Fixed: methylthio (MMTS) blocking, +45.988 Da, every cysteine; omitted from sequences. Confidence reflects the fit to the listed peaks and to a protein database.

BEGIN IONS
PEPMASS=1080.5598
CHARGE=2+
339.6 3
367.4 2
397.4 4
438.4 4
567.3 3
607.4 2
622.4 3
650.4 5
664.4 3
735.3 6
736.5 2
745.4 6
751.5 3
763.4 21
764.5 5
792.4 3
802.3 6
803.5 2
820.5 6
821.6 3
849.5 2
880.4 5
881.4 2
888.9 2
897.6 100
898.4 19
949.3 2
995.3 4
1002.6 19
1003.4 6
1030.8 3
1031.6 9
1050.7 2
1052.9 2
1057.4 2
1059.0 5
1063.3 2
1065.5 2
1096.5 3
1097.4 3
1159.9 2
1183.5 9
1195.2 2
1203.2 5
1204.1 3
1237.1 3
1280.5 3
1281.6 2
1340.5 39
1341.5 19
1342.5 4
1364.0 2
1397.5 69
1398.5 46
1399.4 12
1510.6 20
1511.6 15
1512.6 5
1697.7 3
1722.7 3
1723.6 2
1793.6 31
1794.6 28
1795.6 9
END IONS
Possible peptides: {"VGPLPWLGPFTDEALEGYAK": "99%"}
PTMs: none | Formula: C103H150N22O29 | Monoisotopic mass: 2159.0939 Da | Error: +5.2 ppm | Intensity explained: 77% | Bond coverage: 10 of 19 | Protein match: Ferrochelatase (BEMITA_LOCUS1362, A0A9P0A0I1) | Observed mass: 2159.105 Da | Order taken from the database: V1-G2, P3-L4, P5-W6, P9-F10, E13-L15, G17-K20
Ion assignments: [(567.3, "y5"), (650.4, "b6"), (735.3, "a7"), (745.4, "b7-H2O"), (763.4, "b7"), (764.5, "b7 isotope"), (792.4, "a8"), (802.3, "b8-H2O"), (803.5, "b8-H2O isotope"), (820.5, "b8"), (821.6, "b8 isotope"), (880.4, "y8"), (881.4, "y8 isotope"), (897.6, "y16++"), (995.3, "y9"), (1002.6, "y18++"), (1096.5, "y10"), (1097.4, "y10 isotope"), (1280.5, "b12"), (1281.6, "b12 isotope"), (1340.5, "y12"), (1341.5, "y12 isotope"), (1397.5, "y13"), (1398.5, "y13 isotope"), (1510.6, "y14"), (1511.6, "y14 isotope"), (1722.7, "b16"), (1723.6, "b16 isotope"), (1793.6, "y16"), (1794.6, "y16 isotope")]

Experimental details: The biological source of the sample is Bemisia tabaci. Conditions of this sample: material: whole adult insects; medium: cotton seedlings. Digestion: trypsin. Source instrument: LTQ Orbitrap Velos. MS2 resolution: low (0.5 m/z tolerance).